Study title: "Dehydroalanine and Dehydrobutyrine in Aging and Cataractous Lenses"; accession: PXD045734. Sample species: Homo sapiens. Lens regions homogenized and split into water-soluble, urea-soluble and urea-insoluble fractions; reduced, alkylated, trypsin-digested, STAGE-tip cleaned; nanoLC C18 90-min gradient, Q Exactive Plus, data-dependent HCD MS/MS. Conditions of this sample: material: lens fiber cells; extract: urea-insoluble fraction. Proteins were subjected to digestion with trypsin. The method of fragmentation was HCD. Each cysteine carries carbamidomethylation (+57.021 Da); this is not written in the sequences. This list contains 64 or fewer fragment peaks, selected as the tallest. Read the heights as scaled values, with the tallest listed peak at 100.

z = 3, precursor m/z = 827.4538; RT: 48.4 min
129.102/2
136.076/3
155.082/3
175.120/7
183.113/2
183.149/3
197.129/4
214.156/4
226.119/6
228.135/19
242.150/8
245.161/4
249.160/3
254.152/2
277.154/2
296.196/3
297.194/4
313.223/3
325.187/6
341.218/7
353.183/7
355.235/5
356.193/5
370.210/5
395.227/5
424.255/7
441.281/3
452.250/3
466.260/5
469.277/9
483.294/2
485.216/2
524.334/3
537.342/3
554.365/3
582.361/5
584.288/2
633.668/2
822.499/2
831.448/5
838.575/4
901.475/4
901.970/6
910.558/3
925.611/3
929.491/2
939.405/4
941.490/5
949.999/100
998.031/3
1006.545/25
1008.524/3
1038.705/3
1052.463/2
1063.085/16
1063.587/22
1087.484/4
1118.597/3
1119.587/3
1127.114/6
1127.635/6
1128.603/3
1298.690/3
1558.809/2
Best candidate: GAVQLLPGAVCVFEEAQGLPLRR - probable, 90%
Modified residues: only the fixed ones; Elemental formula: C110H182N32O31S; Bonds covered: 7 of 22; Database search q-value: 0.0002; From protein: Amine oxidase [copper-containing] 2 (AOC2, O75106); Observed mass: 2479.340 Da
Interpreted peaks: 175.120: y1, 910.558: y8, 901.475: y16++, 949.999: y17++, 1006.545: y18++, 1063.085: y19++, 1127.114: y20++, 228.135: b3, 356.193: b4, 469.277: b5, 582.361: b6, 524.334: y4-NH3, 822.499: y7-NH3, 1298.690: y11-NH3, 941.490: y17-NH3++, 998.031: y18-NH3++, 1118.597: y20-NH3++, 452.250: b5-NH3, 441.281: a5, 554.365: a6, 155.082: internal PG, 214.156: internal QL-CO, 226.119: internal PGA, 242.150: internal QL, 325.187: internal PGAV, 341.218: internal VQL, 355.235: internal QLL, 370.210: internal AQGL, 485.216: internal PGAVC, 584.288: internal PGAVCV, 901.970: y16++ iso1, 1063.587: y19++ iso1